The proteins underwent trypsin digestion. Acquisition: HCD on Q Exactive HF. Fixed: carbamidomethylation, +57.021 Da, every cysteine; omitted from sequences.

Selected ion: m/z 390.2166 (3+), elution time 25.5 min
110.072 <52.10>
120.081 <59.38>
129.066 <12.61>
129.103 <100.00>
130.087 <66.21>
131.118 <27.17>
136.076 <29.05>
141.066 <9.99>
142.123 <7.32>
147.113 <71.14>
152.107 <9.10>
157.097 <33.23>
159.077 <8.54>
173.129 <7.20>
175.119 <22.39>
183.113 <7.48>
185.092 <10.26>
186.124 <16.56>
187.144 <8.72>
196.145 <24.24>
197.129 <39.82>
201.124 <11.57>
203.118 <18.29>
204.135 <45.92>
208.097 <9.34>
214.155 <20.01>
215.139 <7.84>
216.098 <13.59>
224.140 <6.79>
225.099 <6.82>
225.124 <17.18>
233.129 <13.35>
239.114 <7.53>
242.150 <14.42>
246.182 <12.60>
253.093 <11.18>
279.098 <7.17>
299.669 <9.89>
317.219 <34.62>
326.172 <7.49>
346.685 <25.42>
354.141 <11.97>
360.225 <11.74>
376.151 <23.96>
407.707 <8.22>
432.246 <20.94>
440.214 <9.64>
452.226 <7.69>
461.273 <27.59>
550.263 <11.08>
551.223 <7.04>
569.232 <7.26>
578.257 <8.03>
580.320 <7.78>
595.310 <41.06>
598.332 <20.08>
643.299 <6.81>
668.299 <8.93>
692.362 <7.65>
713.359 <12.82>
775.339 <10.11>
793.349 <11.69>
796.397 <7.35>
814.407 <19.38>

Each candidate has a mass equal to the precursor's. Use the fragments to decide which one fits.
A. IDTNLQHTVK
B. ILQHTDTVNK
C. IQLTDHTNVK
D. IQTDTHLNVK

C fits best.

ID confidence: 99%
Peak annotations: imm(H) 110.072 | y1-H2O 129.103 | y1-NH3 130.087 | y1 147.113 | a2 214.155 | b2-H2O 224.140 | b2-NH3 225.124 | b2 242.150 | y2 246.182 | y5^2 299.669 | int(TDH) 354.141 | y3 360.225 | y7^2 407.707 | int(HTNV) 452.226 | y4 461.273 | y5-H2O 580.320 | y5 598.332 | y6 713.359 | y7-H2O 796.397 | y7 814.407
Probable co-eluting peptide: SPYDIGK, 2+, precursor 390.20. Ions: b2 185.092 | y2 204.135 | y3 317.219 | y4 432.246 | y5 595.310 | y6 692.362